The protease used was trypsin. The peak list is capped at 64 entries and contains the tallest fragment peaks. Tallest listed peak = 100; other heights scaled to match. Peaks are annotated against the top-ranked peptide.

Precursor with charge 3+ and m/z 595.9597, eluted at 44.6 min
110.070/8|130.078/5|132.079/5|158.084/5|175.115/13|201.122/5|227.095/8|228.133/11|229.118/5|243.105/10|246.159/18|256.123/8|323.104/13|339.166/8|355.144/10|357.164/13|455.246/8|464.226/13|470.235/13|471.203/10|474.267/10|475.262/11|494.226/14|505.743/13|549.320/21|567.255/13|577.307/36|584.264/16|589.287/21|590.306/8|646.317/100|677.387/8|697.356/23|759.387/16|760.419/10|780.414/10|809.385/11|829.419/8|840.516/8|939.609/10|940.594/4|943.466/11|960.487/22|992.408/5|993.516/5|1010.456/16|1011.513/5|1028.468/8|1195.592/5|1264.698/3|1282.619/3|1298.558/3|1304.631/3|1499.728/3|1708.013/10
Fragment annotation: y(1) = 175.12, SL internal = 201.12, NI internal = 228.13, y(4)-NH3 2+ = 229.12, b(2) = 243.11, y(2) = 246.16, b(3) = 357.16, b(4) = 470.24, y(4) = 474.27, b(5)-NH3 = 567.26, b(5) = 584.26, y(5) = 589.29, precursor-NH3 3+ = 590.31, y(6) = 646.32, b(6) = 697.36, y(7) = 759.39, b(7)-NH3 = 809.39, y(8)-NH3 = 829.42, y(9)-NH3 = 943.47, y(9) = 960.49, b(9)-NH3 = 1010.46
Proposed sequence: NQNINLENSLGDVEAR
Confidence: almost certain
Modified residues: none | Theoretical neutral mass: 1784.8653 Da | Mass error: -4.5 ppm | Share of listed intensity explained: 55% | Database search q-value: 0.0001 | Neutral mass: 1784.857 Da | Order not fixed by the main ion series: N1-Q2, N8-S9, V13-E14